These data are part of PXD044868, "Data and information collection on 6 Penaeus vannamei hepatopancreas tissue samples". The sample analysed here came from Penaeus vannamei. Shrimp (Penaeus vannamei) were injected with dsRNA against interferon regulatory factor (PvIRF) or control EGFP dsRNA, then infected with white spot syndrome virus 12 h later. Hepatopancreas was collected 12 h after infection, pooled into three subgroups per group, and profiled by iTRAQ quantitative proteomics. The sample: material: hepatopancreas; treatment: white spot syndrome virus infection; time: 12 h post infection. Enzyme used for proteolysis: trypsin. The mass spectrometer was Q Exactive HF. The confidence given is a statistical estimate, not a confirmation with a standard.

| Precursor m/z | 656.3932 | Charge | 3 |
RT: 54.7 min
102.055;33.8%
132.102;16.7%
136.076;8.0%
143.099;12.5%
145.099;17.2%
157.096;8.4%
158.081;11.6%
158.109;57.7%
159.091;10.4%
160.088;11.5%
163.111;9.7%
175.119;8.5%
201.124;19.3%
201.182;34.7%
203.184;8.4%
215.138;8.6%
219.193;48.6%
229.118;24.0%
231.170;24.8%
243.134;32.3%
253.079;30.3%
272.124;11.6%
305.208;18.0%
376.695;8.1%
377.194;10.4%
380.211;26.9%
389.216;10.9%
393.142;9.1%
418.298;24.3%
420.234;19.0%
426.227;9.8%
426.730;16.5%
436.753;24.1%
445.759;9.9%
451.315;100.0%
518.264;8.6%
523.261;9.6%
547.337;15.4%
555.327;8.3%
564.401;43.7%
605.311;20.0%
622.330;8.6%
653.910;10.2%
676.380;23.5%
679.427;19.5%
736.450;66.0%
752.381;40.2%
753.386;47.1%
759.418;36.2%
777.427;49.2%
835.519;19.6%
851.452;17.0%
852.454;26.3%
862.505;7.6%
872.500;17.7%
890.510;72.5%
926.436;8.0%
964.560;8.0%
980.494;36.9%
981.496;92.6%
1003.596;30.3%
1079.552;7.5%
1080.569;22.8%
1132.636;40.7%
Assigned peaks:
* 102.06 = immonium E
* 272.12 = VGD internal
* 418.30 = b1
* 451.32 = y1
* 547.34 = b2
* 564.40 = y2
* 676.38 = b3
* 679.43 = y3
* 736.45 = y4
* 759.42 = b4-H2O
* 777.43 = b4
* 835.52 = y5
* 872.50 = b5-H2O
* 890.51 = b5
* 964.56 = y6
* 1003.60 = b6
* 1132.64 = b7
Hits:
1. [iTRAQ8plex]-LEETLLEVGDIK[iTRAQ8plex], probability 90%
PTMs: an iTRAQ 8-plex tag on the N-terminus and an iTRAQ 8-plex tag on K12
Chemical formula: C74[13C]14H151N19[15N]2O28
Calculated mass: 1966.1448 Da
Mass error: +6.6 ppm
Matched intensity: 40%
Cleavages seen: 11 of 11
Organism: Penaeus vannamei
Residues whose order the peaks leave open: none